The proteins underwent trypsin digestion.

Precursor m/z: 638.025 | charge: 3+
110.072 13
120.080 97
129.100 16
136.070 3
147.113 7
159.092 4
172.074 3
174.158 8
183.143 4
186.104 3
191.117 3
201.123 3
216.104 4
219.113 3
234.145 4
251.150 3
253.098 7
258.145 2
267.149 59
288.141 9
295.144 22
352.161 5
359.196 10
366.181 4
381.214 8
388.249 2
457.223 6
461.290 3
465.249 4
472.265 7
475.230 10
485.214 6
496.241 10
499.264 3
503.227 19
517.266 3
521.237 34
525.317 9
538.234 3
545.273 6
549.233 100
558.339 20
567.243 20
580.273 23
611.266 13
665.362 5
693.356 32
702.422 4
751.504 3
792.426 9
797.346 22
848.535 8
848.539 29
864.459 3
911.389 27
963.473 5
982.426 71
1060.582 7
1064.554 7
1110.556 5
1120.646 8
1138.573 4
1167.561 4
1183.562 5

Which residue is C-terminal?
Lysine, symbol K.

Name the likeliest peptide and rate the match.
- HDVIDLVGNTPLIHLQK 99%

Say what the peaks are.
693.356 [b6]; 580.273 [b5]; 110.072 [imm(H)]; 792.426 [b7]; 525.317 [y4]; 848.535 [y7]; 1120.646 [y10]; 253.098 [b2]; 147.113 [y1]; 665.362 [a6]; 352.161 [b3]; 465.249 [b4]; 388.249 [y3]; 258.145 [y2-NH3]
Probable second peptide in the scan: FFANWDDFSK (2+, m/z 638.78): 234.145 [y2]; 295.144 [b2]; 366.181 [b3]; 381.214 [y3]; 496.241 [y4]; 611.266 [y5]; 797.346 [y6]; 911.389 [y7]; 982.426 [y8]